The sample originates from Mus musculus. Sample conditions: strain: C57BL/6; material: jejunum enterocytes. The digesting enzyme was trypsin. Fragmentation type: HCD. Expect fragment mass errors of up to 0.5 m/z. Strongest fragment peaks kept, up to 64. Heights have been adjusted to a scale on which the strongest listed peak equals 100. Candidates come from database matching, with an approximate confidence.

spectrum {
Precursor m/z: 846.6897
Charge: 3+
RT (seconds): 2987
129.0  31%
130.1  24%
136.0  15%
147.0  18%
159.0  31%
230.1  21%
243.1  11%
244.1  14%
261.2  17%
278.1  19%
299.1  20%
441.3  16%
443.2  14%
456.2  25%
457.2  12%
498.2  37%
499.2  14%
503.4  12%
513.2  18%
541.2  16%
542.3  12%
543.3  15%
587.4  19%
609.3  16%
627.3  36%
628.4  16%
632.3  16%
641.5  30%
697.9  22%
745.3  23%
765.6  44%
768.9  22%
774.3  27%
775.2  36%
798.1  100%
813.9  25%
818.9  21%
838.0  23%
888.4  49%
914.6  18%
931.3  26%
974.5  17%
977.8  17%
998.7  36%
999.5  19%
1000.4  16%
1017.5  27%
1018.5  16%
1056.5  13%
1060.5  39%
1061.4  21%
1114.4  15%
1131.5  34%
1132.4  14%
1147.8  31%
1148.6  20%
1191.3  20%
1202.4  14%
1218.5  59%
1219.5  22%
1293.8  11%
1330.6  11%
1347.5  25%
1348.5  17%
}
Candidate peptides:
  TKDQNGTWEMESNENFEGYMK (prob. 0.99)
Modifications: none
Monoisotopic mass: 2537.0475 Da
Mass error: -0.1 ppm
Intensity explained: 48%
Backbone bonds with an ion: 15 of 20
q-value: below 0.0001
Protein match: Retinol-binding protein 2 (Rbp2, Q08652)
Location: 2-22
Stretches of unproven order: T1-K2, D3-T7
Peak annotations:
| m/z | ion |
|---|---|
| 1218.5 | y10 |
| 888.4 | y7 |
| 1060.5 | b9 |
| 498.2 | y4 |
| 627.3 | y5 |
| 1131.5 | y9 |
| 129.0 | y1-H2O |
| 159.0 | imm W |
| 1017.5 | y8 |
| 774.3 | y6 |
| 931.3 | b8 |
| 1347.5 | y11 |
| 456.2 | b4-NH3 |
| 745.3 | b7 |
| 1219.5 | y10 isotope |
| 230.1 | b2 |
| 1061.4 | b9 isotope |
| 278.1 | y2 |
| 587.4 | b10-H2O(2+) or b5 |
| 147.0 | y1 |
| 1348.5 | y11 isotope |
| 441.3 | y3 |
| 1018.5 | y8 isotope |
| 609.3 | y5-H2O |
| 628.4 | y5 isotope |
| 136.0 | imm Y |
| 1132.4 | y9 isotope |
| 499.2 | y4 isotope |